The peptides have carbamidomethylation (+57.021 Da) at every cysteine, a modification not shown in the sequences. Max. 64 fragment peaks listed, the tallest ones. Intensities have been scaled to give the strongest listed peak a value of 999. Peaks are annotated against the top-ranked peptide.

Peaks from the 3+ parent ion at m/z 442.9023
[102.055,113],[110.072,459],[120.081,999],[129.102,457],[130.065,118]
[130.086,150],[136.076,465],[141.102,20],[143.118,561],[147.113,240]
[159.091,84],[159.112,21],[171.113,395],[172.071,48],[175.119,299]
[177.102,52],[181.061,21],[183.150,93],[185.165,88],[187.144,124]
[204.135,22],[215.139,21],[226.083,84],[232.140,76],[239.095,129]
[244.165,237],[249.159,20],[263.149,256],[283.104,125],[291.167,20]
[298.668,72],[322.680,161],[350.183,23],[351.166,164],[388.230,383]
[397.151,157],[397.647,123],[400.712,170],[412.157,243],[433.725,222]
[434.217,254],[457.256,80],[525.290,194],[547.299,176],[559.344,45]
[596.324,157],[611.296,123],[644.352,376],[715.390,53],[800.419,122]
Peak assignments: [(175.119, "y1 +R"), (232.140, "y2 +G"), (388.230, "y4 +GV"), (525.290, "y5 +H"), (263.149, "y5++"), (596.324, "y6 +A"), (298.668, "y6++"), (800.419, "y8 +GF"), (400.712, "y8++"), (457.256, "y9++ +L"), (226.083, "b2-H2O"), (283.104, "b3-H2O"), (102.055, "a1"), (110.072, "H immonium"), (120.081, "F immonium")]
Peptide call: ENGILGFAHGVGR, 99%
Monoisotopic mass: 1325.6840 Da | Explained intensity: 39% | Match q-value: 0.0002 | Precursor neutral mass: 1325.685 Da | Stretches of unproven order: E1-I4, G6-F7, G10-V11

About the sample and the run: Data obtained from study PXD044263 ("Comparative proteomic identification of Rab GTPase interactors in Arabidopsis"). The sample is from Arabidopsis thaliana. Conditions of this sample: strain: Col-0; material: roots; treatment: naphthyl acetic acid; dose: 5 µM; time: 3 days after treatment (17 days growth); medium: 0.3x Murashige and Skoog, 1% sucrose, liquid; extract: anti-GFP co-immunoprecipitation of crosslinked microsomes. Protease used: trypsin. Acquisition instrument: Q Exactive.